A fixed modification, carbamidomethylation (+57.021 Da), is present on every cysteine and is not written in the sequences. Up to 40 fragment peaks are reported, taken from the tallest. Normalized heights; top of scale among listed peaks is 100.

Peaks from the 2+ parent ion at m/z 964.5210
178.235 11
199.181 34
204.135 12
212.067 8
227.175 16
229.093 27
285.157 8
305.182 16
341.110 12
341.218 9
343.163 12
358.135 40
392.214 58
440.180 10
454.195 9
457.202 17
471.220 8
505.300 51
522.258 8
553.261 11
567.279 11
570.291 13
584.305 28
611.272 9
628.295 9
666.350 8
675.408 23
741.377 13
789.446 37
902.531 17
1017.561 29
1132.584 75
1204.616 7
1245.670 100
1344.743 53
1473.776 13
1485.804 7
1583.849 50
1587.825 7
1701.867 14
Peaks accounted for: 204.14 -> y2 | 305.18 -> y3 | 392.21 -> y4 | 505.30 -> y5 | 675.41 -> y7 | 789.45 -> y8 | 902.53 -> y9 | 1017.56 -> y10 | 1132.58 -> y11 | 1245.67 -> y12 | 1344.74 -> y13 | 1473.78 -> y14 | 1587.83 -> y15 | 1701.87 -> y16 | 227.18 -> b2 | 341.22 -> b3 | 584.31 -> b5 | 567.28 -> b5-17 | 666.35 -> b6-17 | 199.18 -> a2 | 229.09 -> internal NN | 285.16 -> internal ING | 343.16 -> internal NEV | 358.14 -> internal NNE | 457.20 -> internal NNEV | 471.22 -> internal INNE
Likeliest peptide: LINNEVLDDINGIISTGK - 0.99
PTMs: none | Chemical formula: C83H142N22O30 | Monoisotopic mass: 1927.0262 Da | Precursor mass error: +0.6 ppm | Cleavages seen: 14 of 17 | Protein match: Serine/threonine-protein kinase RIO3 (LOC113503675, A0A7E5WN18) | Protein's organism: Trichoplusia ni | Measured neutral mass: 1927.027 Da

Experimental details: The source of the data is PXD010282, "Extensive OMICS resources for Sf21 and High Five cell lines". The study's record names Spodoptera frugiperda and Trichoplusia ni. Experimental condition: strain: High Five; material: cells; extract: tryptic peptides, high pH reversed-phase prefractionated; method: MaxQuant Andromeda peak list, HCD FTMS. enzyme=trypsin. Fragment m/z values are singly charged equivalents where a charge could be assigned, and as recorded otherwise.